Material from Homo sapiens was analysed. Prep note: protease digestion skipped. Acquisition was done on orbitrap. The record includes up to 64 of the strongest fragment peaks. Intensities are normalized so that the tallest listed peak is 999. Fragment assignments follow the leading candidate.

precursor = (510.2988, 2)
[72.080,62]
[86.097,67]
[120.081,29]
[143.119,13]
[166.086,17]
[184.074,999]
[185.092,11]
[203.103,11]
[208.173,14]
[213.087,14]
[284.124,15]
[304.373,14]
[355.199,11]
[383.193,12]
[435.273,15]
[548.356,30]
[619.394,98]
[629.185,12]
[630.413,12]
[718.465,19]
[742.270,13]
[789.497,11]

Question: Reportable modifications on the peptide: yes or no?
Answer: Negative.

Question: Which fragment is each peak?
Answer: {"imm V": 72.080, "imm L/I": 86.097, "imm F": 120.081, "y1": 166.086, "a2": 203.103, "b2-H2O": 213.087, "b3-H2O": 284.124, "b4-H2O": 383.193, "y3": 435.273, "y4": 548.356, "y5": 619.394, "y6": 718.465, "y7": 789.497}

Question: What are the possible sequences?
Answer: ETAVAILRF
ID confidence: 0.99

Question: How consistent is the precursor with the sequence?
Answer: Against the calculated m/z of 510.2978, the error is +1.9 ppm.